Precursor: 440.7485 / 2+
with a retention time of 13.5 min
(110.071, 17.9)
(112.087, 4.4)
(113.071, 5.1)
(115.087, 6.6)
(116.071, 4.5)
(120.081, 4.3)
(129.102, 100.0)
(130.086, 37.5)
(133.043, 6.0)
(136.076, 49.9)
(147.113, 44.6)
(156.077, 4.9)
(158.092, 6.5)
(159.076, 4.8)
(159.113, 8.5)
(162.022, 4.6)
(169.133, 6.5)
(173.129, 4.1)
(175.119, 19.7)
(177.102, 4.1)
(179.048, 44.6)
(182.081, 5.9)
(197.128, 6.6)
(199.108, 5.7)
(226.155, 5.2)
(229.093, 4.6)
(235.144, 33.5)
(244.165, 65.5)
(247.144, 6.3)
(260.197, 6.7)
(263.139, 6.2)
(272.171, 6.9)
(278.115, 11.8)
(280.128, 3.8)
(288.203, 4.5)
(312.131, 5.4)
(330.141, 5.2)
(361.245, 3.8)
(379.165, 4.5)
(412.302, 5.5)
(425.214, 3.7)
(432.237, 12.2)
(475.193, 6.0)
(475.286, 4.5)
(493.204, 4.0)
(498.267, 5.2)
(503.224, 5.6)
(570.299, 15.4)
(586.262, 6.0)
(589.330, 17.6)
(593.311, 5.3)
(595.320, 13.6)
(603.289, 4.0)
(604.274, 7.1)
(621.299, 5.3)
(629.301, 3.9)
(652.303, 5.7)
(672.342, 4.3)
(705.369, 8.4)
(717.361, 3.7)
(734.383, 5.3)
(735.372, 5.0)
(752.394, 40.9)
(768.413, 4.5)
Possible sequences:
- KYNNTLK 99%
PTMs: none; Calculated mass: 879.4814 Da; Precursor mass error: +1.2 ppm; Explained intensity: 47%; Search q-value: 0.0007; Measured neutral mass: 879.482 Da; Cleavage: one end was not made by the enzyme; Order not shown by the fragments: none
Peak assignments:
- y1, 147.113
- y2, 260.197
- y3, 361.245
- y4, 475.286
- y5, 589.330
- y6, 752.394
- b5, 621.299
- b6, 734.383
- y1-H2O, 129.102
- y1-NH3, 130.086
- y6-NH3, 735.372
- b4-NH3, 503.224
- b5-H2O, 603.289
- b5-NH3, 604.274
- b6-NH3, 717.361
- precursor-NH3^2, 432.237
- int(NNT-H2O), 312.131
- int(NNT), 330.141
- int(YNNT), 493.204
- imm Y, 136.076

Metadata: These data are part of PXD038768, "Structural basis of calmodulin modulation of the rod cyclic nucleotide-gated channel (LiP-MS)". Organism of origin: Bos taurus. Experimental condition: material: rod outer segment membranes. Digested with trypsin. Instrument used: Orbitrap Exploris 480. Fragmentation used: HCD.